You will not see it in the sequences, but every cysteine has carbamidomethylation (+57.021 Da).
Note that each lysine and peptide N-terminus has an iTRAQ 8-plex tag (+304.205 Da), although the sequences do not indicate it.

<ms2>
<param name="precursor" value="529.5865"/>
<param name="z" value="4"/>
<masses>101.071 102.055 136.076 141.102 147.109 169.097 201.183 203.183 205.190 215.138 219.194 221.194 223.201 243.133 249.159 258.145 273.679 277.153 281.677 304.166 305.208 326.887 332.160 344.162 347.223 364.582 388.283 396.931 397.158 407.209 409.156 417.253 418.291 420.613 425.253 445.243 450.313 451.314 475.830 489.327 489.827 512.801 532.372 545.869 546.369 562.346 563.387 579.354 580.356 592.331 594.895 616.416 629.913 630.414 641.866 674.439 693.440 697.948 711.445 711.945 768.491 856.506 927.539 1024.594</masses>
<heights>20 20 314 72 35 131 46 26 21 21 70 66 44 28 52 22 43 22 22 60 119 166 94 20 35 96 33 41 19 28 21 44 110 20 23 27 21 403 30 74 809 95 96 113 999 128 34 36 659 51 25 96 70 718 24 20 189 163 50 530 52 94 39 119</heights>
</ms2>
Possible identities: {"LQKLPAYIEK": "99%"}
PTMs: only the fixed ones
Matched intensity: 77%
Cleavages seen: 8 of 9
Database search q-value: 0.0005
Protein match: Uncharacterized protein (PTTT1_LOCUS10776, A0A8J9S4S7)
Residues: 99-108
Measured neutral mass: 2114.317 Da
Explained peaks: Imm-Q 101.071, Imm-E 102.055, Imm-Y 136.076, int PA-CO 141.102, int PA 169.097, int IE-CO 215.138, int IE 243.133, int YI-CO 249.159, int YI 277.153, y2-H2O++ 281.677, tag ion 305.208, int PAY 332.160, y3++ 347.223, b1 418.291, int LPAY 445.243, y1 451.314, b3++ 489.827, y6++ 512.801, b4++ 546.369, y2-H2O 562.346, y2 580.356, b5++ 594.895, b6++ 630.414, y3 693.440, b7++ 711.945, b8++ 768.491, y4 856.506, y5 927.539, y6 1024.594

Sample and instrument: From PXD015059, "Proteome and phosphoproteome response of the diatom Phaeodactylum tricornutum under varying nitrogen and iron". organism=Phaeodactylum tricornutum. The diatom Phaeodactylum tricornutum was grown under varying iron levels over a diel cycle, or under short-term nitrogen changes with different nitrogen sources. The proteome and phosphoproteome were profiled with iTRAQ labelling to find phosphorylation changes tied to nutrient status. Conditions of this sample: material: cells. Proteolysis: trypsin. Measurements were performed with LTQ Orbitrap Velos as the instrument.